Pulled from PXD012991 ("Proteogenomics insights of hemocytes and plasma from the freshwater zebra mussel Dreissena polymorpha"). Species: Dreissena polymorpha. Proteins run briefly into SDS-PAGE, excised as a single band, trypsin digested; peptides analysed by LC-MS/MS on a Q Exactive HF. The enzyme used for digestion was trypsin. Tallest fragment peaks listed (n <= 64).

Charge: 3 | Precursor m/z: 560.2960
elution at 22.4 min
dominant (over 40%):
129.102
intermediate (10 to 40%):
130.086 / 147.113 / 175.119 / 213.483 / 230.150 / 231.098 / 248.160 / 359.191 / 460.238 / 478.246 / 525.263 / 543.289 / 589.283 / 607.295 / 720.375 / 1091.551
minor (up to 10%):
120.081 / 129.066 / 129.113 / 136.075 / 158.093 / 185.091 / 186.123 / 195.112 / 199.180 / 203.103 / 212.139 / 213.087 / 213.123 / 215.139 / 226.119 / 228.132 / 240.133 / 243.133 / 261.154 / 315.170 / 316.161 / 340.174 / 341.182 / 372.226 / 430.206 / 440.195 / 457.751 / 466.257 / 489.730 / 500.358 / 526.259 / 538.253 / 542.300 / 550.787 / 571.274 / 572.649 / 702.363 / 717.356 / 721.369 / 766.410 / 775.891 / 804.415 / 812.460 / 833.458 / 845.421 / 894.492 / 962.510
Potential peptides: {"KTETKEEIIETETK": "very strong"}
Modifications: none
Error: -0.6 ppm
Intensity explained: 55%
Bond coverage: 12 of 13
From protein: 5'-AMP-activated protein kinase subunit beta-1 (DPMN_093875, A0A9D4L4X5)
Protein positions: 183-196
Species: Dreissena polymorpha
Matched peaks: 129.102 (y1-H2O), 248.160 (y2), 720.375 (y6), 130.086 (y1-NH3), 607.295 (y5), 230.150 (b2), 147.113 (y1), 478.246 (y4), 589.283 (y5-H2O), 460.238 (b4), 359.191 (b3), 1091.551 (y9), 962.510 (y8), 212.139 (b2-H2O), 341.182 (b3-H2O), 833.458 (y7), 213.123 (b2-NH3), 702.363 (y6-H2O), 775.891 (y13 2+)